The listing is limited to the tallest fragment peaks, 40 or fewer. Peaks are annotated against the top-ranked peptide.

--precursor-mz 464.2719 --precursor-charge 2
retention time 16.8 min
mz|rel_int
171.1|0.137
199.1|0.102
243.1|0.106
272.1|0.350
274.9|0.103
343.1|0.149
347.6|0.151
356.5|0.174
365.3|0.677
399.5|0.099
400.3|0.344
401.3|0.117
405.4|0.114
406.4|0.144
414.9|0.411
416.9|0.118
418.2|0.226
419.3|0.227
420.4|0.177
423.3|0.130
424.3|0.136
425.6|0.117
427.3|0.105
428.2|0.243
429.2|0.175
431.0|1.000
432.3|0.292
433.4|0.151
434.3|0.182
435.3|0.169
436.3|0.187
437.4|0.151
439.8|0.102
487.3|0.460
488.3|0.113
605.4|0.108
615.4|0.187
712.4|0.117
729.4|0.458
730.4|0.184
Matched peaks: 272.1 y2; 400.3 y3; 487.3 y4; 615.4 y5; 729.4 y6; 365.3 y6(2+); 414.9 y7(2+); 199.1 b2; 712.4 y6-NH3; 424.3 b4-NH3; 171.1 a2; 401.3 y3 iso1; 488.3 y4 iso1; 730.4 y6 iso1
Candidate: VVNQSKPR (firm, 99%)
Chemical formula: C39H70N14O12; Calculated mass: 926.5298 Da; Share of listed intensity explained: 44%; Cleavages seen: 6 of 7; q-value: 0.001; Order taken from the database: P7-R8

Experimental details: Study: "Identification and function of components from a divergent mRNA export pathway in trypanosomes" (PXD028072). organism=Trypanosoma cruzi Dm28c. Sample conditions: strain: Dm28c; genotype: wild type. The digestion used trypsin. Acquisition instrument: LTQ Orbitrap XL ETD. MS2 resolution: low (0.5 m/z tolerance).